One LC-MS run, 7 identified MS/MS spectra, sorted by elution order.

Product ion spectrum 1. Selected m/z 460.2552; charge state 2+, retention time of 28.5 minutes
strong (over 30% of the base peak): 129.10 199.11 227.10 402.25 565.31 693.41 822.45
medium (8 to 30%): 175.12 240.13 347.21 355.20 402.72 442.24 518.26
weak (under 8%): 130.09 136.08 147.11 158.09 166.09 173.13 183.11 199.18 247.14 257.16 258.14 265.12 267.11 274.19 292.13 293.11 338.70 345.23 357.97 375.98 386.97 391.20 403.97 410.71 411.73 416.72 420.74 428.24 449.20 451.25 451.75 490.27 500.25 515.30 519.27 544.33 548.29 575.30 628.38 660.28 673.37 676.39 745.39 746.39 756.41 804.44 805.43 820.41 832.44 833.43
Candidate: PEKYGAVR
Certainty: almost certain
Mods: none | Molecular formula: C41H66N12O12 | Observed mass: 918.496 Da
Labelled peaks:
- 565.31: y5
- 693.41: y6
- 199.11: a2
- 822.45: y7
- 402.25: y4
- 227.10: b2
- 240.13: int(EK-H2O)
- 347.21: y6++
- 175.12: y1
- 402.72: y7-H2O++
- 355.20: b3
- 518.26: b4
- 136.08: imm. Y
- 338.70: y6-NH3++
- 411.73: y7++
- 804.44: y7-H2O
- 345.23: y3
- 676.39: y6-NH3
- 258.14: int(EK)
- 451.25: precursor-H2O++
- 805.43: y7-NH3
- 548.29: y5-NH3
- 158.09: y1-NH3
- 500.25: b4-H2O
- 292.13: int(YGA)
- 274.19: y2
- 490.27: a4
- 257.16: y2-NH3
- 391.20: int(YGAV)
- 745.39: b7

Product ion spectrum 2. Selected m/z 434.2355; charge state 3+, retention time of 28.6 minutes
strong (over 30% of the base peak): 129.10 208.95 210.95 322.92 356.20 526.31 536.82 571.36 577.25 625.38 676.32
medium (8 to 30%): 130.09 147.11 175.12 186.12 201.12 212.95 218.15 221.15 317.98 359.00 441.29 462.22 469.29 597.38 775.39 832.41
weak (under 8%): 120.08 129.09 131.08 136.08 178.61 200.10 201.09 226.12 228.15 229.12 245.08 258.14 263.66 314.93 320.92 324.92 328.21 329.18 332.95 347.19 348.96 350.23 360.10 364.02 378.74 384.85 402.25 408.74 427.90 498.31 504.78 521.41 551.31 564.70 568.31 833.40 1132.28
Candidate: RAQIGVVDDEAK
Certainty: almost certain
Mods: none | Molecular formula: C54H93N17O20 | Observed mass: 1299.685 Da
Labelled peaks:
- 526.31: b5
- 129.10: y1-H2O
- 356.20: b3
- 676.32: y6
- 577.25: y5
- 625.38: b6
- 597.38: a6
- 201.12: y2-NH3
- 462.22: y4
- 218.15: y2
- 147.11: y1
- 832.41: y8
- 441.29: a4
- 469.29: b4
- 775.39: y7
- 130.09: y1-NH3
- 360.10: int(DDE)
- 498.31: a5
- 329.18: y3-H2O
- 328.21: a3
- 347.19: y3
- 200.10: int(AQ)
- 228.15: b2
- 245.08: int(DE)
- 178.61: b3++
- 201.09: int(EA)
- 263.66: b5++

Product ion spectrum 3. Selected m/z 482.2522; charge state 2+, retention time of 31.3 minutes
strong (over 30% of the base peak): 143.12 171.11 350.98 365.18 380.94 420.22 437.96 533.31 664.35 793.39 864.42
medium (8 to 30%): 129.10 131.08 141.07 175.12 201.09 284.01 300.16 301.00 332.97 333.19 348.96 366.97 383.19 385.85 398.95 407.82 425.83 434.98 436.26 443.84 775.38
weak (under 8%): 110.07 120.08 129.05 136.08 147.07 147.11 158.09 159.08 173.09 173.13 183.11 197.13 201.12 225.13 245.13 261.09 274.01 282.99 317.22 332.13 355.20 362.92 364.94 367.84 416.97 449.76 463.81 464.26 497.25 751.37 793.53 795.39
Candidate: VAEMLSASR
Certainty: almost certain
Mods: none | Molecular formula: C39H70N12O14S | Observed mass: 962.490 Da
Labelled peaks:
- 793.39: y7
- 420.22: y4
- 533.31: y5
- 171.11: b2
- 664.35: y6
- 143.12: a2
- 864.42: y8
- 300.16: b3
- 175.12: y1
- 333.19: y3
- 775.38: y7-H2O
- 332.13: int(AEM)
- 245.13: y2-NH3
- 158.09: y1-NH3

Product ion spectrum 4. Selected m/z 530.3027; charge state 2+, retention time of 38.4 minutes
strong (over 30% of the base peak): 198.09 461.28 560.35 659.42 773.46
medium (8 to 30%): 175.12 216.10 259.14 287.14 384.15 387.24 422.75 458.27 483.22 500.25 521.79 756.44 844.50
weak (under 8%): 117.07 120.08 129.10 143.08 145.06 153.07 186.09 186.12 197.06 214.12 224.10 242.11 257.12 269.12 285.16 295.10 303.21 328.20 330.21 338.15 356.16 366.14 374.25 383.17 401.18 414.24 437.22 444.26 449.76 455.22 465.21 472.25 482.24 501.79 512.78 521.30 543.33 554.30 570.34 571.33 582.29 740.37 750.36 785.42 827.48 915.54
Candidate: GSAANVVSAKR
Certainty: almost certain
Mods: none | Molecular formula: C43H78N16O15 | Observed mass: 1058.591 Da
Labelled peaks:
- 560.35: y5
- 773.46: y7
- 461.28: y4
- 659.42: y6
- 198.09: b3-H2O
- 844.50: y8
- 216.10: b3
- 175.12: y1
- 422.75: y8++
- 458.27: y9++
- 483.22: b6-NH3
- 287.14: b4
- 384.15: b5-NH3
- 756.44: y7-NH3
- 521.79: precursor-NH3++
- 387.24: y7++
- 500.25: b6
- 259.14: a4
- 827.48: y8-NH3
- 521.30: precursor-H2O++
- 915.54: y9
- 374.25: y3
- 145.06: b2
- 186.09: int(AN)
- 501.79: y10++
- 401.18: b5
- 257.12: int(AAN)
- 186.12: int(NV-CO)
- 472.25: a6
- 285.16: int(ANV)
- 543.33: y5-NH3
- 482.24: b6-H2O
- 269.12: b4-H2O
- 214.12: int(NV)
- 303.21: y2
- 449.76: y9-NH3++
- 414.24: y8-NH3++
- 143.08: int(AA)
- 444.26: y4-NH3
- 582.29: b7-NH3
- 383.17: b5-H2O
- 330.21: y6++
- 117.07: a2

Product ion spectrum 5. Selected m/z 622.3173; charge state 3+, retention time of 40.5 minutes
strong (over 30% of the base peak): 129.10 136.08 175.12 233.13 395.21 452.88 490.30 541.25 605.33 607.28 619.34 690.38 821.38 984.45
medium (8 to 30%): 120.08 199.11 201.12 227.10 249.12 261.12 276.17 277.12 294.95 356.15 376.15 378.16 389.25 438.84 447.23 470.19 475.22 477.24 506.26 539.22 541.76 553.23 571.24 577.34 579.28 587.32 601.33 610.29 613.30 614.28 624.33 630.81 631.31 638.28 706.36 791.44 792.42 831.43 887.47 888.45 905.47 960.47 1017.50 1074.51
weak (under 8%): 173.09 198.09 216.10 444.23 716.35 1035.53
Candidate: KTFEVPEENTAETITR
Certainty: almost certain
Mods: none | Molecular formula: C80H129N21O30 | Observed mass: 1863.930 Da
Labelled peaks:
- 619.34: y5
- 605.33: b5
- 490.30: y4
- 690.38: y6
- 175.12: y1
- 227.10: int(PE)
- 356.15: int(PEE)
- 276.17: y2
- 905.47: y8
- 831.43: b7
- 791.44: y7
- 587.32: b5-H2O
- 960.47: b8
- 389.25: y3
- 378.16: int(TFE)
- 120.08: imm. F
- 887.47: y8-H2O
- 199.11: int(PE-CO)
- 249.12: int(TF)
- 506.26: b4
- 1074.51: b9
- 571.24: int(PEENT)
- 277.12: int(FE)
- 579.28: b10-H2O++
- 470.19: int(PEEN)
- 631.31: y11++ iso1
- 630.81: y11++
- 477.24: int(TFEV)
- 216.10: int(NT)
- 198.09: int(NT-H2O)
- 444.23: y8-H2O++
- 173.09: int(TA)

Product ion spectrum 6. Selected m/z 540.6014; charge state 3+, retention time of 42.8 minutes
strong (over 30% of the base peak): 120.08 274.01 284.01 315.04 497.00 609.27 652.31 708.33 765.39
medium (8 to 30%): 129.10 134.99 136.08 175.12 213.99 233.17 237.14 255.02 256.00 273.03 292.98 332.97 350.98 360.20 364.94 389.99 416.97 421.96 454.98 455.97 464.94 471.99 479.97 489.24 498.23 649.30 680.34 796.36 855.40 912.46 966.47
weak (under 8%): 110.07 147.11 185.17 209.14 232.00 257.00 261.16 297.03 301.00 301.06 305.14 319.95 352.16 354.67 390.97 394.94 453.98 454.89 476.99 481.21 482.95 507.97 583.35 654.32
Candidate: HVDEQVFLYENAR
Certainty: almost certain
Mods: none | Molecular formula: C72H106N20O23 | Observed mass: 1618.782 Da
Labelled peaks:
- 652.31: y5
- 120.08: imm. F
- 765.39: y6
- 708.33: b6
- 609.27: b5
- 912.46: y7
- 489.24: y4
- 136.08: imm. Y
- 855.40: b7
- 175.12: y1
- 360.20: y3
- 233.17: int(FL-CO)
- 237.14: b2
- 680.34: a6
- 481.21: b4
- 354.67: b6++
- 110.07: imm. H
- 305.14: b5++
- 209.14: a2
- 352.16: b3
- 261.16: int(FL)

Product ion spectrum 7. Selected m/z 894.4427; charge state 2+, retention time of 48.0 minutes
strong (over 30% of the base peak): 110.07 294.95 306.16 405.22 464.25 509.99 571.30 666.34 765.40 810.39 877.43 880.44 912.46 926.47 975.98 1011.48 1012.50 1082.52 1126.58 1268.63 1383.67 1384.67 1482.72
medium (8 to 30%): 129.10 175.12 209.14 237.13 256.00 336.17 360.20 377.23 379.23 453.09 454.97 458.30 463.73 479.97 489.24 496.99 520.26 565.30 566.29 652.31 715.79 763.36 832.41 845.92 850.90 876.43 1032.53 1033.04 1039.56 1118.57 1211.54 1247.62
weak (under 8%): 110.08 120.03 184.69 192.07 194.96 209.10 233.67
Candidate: PAHVDEQVFLYENAR
Certainty: almost certain
Mods: none | Molecular formula: C80H118N22O25 | Observed mass: 1786.871 Da
Labelled peaks:
- 1384.67: y11 iso1
- 1383.67: y11
- 110.07: imm. H
- 912.46: y7
- 810.39: y13++
- 306.16: b3
- 1268.63: y10
- 1482.72: y12
- 405.22: b4
- 175.12: y1
- 652.31: y5
- 1118.57: b10-H2O
- 520.26: b5
- 763.36: b13-NH3++
- 876.43: b8
- 377.23: a4
- 489.24: y4
- 360.20: y3
- 845.92: y14++

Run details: Sample from Homo sapiens. Fragmentation technique: HCD.